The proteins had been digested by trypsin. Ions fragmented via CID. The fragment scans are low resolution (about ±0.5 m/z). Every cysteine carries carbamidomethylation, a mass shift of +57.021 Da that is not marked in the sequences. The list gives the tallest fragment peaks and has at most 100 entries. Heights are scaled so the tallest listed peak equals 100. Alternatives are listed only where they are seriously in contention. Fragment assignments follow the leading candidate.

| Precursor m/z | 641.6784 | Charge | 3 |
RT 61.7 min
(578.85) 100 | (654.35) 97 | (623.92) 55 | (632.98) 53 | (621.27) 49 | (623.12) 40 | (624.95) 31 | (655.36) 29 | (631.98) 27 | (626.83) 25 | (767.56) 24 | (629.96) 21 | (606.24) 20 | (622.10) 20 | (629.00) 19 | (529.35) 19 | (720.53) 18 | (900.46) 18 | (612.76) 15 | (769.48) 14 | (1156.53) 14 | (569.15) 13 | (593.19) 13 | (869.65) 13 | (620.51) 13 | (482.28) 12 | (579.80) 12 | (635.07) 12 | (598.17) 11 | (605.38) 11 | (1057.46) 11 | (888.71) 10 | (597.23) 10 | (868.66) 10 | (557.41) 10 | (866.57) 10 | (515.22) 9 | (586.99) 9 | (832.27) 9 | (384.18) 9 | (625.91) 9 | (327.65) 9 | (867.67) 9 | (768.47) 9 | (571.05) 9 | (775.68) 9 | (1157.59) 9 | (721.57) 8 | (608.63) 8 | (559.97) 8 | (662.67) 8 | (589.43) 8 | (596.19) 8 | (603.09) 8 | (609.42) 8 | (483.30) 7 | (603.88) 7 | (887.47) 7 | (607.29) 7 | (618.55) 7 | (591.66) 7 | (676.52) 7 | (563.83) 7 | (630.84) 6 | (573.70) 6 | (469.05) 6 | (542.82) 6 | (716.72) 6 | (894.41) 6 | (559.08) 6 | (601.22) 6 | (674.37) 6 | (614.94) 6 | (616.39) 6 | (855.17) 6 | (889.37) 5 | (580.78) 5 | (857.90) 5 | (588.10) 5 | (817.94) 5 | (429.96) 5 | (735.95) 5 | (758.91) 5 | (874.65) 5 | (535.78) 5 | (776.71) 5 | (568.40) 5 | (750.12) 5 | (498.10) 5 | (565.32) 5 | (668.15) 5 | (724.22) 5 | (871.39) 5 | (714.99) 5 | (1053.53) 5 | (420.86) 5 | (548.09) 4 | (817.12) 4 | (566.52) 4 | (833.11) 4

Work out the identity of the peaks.
557.41 -> y5 | 654.35 -> y6 | 767.56 -> y7 | 866.57 -> y8 | 515.22 -> y9(2+) | 724.22 -> b6 | 894.41 -> b8 | 1057.46 -> b9 | 529.35 -> b9(2+) | 1156.53 -> b10 | 578.85 -> b10(2+) | 655.36 -> y6 isotope | 768.47 -> y7 isotope | 1157.59 -> b10 isotope

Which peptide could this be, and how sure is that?
HEDVENIGYVIPTPVIK
Estimated confidence: high, 99%